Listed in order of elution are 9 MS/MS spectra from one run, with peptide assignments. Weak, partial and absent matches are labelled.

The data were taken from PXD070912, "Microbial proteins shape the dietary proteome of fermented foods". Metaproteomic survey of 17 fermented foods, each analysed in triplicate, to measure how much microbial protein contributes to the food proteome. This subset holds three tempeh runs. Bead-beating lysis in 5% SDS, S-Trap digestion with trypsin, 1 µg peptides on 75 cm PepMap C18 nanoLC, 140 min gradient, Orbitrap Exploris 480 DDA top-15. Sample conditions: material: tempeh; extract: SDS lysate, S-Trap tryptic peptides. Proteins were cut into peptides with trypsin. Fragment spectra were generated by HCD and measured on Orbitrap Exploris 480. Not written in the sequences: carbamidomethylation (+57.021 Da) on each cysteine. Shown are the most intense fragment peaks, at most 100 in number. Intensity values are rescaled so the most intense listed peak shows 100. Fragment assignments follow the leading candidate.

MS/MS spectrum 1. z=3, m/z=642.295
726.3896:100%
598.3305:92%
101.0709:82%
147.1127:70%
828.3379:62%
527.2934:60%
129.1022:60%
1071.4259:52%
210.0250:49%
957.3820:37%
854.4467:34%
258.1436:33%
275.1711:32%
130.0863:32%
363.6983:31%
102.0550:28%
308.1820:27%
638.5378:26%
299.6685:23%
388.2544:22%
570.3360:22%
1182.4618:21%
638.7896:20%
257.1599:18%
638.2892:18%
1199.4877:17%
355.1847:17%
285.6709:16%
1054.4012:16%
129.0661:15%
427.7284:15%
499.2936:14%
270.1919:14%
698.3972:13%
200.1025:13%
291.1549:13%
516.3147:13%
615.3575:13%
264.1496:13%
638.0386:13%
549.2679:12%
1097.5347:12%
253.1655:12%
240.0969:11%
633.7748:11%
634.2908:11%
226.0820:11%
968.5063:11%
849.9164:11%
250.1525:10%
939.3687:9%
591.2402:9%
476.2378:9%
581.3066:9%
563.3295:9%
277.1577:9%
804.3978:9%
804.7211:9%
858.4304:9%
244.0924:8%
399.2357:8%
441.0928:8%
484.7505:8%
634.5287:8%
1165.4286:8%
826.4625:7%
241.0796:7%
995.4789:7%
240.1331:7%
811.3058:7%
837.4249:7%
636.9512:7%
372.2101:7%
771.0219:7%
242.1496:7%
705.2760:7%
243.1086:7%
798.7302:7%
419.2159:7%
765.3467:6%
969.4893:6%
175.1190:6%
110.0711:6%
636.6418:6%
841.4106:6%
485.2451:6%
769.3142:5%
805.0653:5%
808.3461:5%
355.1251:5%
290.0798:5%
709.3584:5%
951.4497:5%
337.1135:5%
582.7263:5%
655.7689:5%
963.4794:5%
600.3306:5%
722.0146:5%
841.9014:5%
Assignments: no assignments
Rank 1: unknown

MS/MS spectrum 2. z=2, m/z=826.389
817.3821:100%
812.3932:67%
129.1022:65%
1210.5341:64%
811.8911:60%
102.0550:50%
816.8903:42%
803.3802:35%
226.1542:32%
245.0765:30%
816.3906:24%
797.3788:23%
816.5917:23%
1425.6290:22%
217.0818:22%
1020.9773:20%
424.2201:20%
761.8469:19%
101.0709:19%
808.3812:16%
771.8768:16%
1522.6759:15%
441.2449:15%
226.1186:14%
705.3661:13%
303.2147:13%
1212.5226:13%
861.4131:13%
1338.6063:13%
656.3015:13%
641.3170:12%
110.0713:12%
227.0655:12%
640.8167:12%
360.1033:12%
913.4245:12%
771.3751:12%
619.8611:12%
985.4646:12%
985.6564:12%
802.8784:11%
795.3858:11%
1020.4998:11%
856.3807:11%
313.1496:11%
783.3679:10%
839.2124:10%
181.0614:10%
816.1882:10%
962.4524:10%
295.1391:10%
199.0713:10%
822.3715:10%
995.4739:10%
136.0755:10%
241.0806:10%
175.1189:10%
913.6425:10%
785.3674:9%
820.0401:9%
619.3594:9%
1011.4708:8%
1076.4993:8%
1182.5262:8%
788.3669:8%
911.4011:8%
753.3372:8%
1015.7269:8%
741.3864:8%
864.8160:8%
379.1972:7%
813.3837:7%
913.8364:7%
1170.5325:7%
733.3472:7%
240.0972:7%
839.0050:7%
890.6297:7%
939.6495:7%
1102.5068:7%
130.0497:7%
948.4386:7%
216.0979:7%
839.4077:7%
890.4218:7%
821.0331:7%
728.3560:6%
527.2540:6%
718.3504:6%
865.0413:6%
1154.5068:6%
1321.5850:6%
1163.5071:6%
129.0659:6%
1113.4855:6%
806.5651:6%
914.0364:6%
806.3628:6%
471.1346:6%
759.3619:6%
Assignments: no assignments
Rank 1: unassigned

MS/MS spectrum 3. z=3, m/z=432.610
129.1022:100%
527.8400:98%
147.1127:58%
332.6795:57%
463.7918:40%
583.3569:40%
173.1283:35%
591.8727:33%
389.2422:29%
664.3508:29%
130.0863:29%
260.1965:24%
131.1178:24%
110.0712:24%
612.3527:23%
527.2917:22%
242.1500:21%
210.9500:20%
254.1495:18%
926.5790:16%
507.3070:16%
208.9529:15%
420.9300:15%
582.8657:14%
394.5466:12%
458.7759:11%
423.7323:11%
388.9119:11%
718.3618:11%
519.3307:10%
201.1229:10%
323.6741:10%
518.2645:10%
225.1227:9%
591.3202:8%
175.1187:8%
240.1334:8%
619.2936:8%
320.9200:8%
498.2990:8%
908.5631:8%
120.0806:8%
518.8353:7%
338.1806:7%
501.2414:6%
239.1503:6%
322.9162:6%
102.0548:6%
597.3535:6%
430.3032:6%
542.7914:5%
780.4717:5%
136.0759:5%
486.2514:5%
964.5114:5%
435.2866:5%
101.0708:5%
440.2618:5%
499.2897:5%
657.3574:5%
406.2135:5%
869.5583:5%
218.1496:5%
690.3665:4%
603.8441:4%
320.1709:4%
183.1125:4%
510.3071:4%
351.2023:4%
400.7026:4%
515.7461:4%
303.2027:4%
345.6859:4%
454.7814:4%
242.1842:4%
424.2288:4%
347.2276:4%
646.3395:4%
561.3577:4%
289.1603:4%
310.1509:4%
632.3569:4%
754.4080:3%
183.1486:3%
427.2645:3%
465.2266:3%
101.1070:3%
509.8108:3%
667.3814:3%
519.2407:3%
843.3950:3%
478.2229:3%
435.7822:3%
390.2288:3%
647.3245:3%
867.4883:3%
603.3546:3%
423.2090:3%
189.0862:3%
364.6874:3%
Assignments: 147.1127 is y1, 260.1965 is y2, 347.2276 is y3, 869.5583 is y8, 435.2866 is y8 2+, 926.5790 is y9, 463.7918 is y9 2+, 527.8400 is y10 2+, 591.8727 is y11 2+, 242.1500 is b2, 427.2645 is b4, 129.1022 is y1-H2O, 130.0863 is y1-NH3, 242.1842 is y2-H2O, 908.5631 is y9-H2O, 518.8353 is y10-H2O 2+, 519.3307 is y10-NH3 2+, 582.8657 is y11-H2O 2+, 583.3569 is y11-NH3 2+, 225.1227 is b2-NH3, 254.1495 is b5-NH3 2+, 509.8108 is b10-H2O 2+, 510.3071 is b10-NH3 2+, 101.0708 is imm(Q), 101.1070 is imm(K)
Rank 1: IQKGPVRGISLK (confidence 95%)
Backbone bonds with an ion: 7 of 11

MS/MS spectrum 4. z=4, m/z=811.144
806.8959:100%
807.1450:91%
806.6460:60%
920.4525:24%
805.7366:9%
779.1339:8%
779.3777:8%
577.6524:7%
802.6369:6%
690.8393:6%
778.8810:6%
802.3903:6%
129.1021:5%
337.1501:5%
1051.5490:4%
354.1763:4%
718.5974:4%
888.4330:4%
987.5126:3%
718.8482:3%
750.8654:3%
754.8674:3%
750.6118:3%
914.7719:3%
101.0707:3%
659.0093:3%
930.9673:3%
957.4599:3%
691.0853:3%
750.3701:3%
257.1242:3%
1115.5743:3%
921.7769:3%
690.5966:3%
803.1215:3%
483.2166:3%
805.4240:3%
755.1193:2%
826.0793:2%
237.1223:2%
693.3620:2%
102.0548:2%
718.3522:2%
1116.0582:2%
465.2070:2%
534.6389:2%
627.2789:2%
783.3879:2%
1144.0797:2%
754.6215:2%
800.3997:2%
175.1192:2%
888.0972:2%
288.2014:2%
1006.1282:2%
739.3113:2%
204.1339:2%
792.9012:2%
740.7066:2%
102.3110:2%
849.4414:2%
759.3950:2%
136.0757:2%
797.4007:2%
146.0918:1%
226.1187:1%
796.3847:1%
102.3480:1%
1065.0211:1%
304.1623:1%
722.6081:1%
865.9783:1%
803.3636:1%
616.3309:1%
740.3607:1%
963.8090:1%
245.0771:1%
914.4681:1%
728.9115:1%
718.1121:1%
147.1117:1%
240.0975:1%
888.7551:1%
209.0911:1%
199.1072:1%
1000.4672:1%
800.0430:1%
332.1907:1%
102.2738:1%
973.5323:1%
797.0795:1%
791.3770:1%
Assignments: no assignments
Rank 1: unidentified

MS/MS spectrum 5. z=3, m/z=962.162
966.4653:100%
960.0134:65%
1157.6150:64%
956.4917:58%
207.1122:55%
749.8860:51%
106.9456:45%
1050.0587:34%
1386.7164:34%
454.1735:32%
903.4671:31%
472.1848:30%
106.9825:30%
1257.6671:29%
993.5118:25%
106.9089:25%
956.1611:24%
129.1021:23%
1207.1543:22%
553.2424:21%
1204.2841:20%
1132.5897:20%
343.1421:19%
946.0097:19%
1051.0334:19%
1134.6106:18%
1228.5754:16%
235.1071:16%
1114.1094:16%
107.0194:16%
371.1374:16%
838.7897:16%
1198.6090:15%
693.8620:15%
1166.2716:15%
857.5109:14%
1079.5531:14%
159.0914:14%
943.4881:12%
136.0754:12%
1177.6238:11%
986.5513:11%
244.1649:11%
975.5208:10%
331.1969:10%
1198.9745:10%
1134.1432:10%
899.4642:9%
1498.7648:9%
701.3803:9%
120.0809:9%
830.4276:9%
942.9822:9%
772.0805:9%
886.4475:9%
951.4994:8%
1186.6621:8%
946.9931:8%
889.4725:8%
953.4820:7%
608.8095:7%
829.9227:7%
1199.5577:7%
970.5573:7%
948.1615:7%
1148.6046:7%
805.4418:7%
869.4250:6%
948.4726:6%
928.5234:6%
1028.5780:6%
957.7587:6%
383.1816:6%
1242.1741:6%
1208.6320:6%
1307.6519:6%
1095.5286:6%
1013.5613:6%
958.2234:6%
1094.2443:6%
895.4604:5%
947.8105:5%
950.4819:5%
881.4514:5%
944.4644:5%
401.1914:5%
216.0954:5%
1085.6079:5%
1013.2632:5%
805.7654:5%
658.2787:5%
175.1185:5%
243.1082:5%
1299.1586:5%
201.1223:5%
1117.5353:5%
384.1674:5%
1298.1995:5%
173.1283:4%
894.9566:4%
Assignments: 175.1185 is y1, 943.4881 is y8, 608.8095 is y10 2+, 1386.7164 is y12, 693.8620 is y12 2+, 993.5118 is y18 2+, 1051.0334 is y19 2+, 1079.5531 is y20 2+, 1299.1586 is y25 2+, 201.1223 is b3 2+, 899.4642 is b9, 956.4917 is b10, 1498.7648 is b15, 749.8860 is b15 2+, 1198.6090 is y10-H2O, 881.4514 is b9-H2O, 956.1611 is parent-H2O 3+, 159.0914 is imm(W)
Rank 1: MRIVVAGGDGTVGWVLGCLGELNLQNR (confidence 25%)

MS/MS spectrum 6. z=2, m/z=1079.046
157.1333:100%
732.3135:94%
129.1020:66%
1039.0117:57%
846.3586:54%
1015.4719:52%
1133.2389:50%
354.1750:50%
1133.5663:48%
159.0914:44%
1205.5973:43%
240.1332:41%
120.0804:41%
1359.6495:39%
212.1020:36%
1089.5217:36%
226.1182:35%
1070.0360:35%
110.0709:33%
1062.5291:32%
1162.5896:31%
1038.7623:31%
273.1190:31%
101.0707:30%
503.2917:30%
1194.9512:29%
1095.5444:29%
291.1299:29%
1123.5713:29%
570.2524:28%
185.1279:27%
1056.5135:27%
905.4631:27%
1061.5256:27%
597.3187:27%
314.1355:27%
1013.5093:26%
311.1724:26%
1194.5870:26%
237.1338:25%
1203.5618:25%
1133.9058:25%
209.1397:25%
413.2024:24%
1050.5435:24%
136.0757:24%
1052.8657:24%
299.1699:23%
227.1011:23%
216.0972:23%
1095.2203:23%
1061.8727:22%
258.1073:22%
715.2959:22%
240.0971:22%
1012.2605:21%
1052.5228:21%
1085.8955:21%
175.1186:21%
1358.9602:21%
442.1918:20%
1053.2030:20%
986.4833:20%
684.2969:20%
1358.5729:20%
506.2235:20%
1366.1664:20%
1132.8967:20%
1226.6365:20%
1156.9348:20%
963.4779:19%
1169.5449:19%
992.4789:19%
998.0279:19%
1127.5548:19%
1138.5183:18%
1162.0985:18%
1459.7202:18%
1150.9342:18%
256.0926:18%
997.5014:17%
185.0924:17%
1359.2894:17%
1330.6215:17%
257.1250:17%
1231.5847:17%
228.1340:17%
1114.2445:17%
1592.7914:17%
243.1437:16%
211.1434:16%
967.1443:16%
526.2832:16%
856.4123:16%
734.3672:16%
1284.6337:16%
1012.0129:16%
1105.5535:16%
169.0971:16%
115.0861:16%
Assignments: no assignments
Rank 1: not identified

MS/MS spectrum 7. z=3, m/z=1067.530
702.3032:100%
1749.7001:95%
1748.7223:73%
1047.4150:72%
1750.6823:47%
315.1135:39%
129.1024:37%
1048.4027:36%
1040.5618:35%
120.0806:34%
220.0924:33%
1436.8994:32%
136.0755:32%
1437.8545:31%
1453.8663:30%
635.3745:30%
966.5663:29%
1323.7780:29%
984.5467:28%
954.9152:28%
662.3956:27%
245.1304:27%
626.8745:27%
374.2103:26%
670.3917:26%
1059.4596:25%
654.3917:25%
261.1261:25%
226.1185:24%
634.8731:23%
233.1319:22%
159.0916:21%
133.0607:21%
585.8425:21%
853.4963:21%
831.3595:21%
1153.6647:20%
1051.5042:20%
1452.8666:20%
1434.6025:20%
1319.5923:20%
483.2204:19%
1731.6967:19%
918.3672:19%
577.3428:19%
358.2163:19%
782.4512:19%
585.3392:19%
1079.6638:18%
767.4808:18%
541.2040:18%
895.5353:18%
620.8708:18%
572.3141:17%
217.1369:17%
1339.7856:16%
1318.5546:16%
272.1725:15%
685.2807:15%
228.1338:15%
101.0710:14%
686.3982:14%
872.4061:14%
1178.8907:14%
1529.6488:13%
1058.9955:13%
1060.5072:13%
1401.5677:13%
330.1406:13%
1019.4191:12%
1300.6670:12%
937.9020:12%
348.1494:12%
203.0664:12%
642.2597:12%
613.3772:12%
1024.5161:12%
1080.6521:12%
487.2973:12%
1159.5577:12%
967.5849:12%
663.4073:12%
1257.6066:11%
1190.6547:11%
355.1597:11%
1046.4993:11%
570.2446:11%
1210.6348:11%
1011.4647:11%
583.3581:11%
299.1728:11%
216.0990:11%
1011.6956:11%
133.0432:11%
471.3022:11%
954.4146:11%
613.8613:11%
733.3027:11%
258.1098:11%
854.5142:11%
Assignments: no assignments
Rank 1: none found

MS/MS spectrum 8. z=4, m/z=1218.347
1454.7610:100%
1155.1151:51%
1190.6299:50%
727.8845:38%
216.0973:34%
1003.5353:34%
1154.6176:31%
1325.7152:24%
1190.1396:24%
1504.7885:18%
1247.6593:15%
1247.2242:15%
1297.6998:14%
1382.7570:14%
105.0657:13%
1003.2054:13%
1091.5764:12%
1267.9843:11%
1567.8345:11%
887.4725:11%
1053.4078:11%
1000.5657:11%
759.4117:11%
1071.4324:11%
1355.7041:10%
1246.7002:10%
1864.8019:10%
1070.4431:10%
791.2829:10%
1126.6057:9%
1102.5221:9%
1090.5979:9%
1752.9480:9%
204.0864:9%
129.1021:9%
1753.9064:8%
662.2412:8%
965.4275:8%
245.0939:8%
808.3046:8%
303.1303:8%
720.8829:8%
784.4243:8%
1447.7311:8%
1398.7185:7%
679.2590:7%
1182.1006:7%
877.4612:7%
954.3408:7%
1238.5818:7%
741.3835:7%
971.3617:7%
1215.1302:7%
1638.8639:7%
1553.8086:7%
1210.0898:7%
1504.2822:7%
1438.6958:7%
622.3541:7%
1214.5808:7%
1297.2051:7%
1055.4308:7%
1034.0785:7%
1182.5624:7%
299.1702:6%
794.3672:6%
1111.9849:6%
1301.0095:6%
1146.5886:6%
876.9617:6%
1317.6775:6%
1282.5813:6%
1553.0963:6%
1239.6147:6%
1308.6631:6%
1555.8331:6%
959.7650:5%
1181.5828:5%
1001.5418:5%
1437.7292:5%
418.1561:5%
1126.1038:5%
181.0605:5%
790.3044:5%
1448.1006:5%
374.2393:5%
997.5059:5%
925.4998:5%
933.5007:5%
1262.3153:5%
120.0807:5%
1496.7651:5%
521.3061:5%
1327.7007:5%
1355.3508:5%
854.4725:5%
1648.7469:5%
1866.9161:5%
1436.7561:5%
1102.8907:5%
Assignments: no assignments
Rank 1: none found

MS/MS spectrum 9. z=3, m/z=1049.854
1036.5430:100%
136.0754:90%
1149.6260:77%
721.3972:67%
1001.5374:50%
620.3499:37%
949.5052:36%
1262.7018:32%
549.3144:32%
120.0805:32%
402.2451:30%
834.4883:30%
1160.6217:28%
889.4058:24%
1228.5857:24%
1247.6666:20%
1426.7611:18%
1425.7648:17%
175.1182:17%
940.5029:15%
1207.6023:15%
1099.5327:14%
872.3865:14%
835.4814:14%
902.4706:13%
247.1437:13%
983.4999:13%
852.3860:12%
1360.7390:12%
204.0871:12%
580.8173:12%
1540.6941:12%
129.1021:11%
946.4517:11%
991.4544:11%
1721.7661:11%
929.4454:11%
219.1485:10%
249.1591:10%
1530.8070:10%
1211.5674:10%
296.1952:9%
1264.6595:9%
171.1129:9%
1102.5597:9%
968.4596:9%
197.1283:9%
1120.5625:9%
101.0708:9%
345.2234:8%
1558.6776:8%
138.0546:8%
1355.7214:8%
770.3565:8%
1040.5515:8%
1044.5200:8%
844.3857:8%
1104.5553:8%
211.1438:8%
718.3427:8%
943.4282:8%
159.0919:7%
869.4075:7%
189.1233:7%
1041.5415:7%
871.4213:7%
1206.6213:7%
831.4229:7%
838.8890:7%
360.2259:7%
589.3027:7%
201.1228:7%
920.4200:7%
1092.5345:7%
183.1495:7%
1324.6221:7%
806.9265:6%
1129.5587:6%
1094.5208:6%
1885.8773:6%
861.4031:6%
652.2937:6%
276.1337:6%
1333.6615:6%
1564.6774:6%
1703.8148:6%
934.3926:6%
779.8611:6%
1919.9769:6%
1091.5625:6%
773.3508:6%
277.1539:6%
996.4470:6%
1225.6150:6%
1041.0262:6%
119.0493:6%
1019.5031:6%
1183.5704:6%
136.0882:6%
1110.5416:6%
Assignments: no assignments
Rank 1: no peptide assigned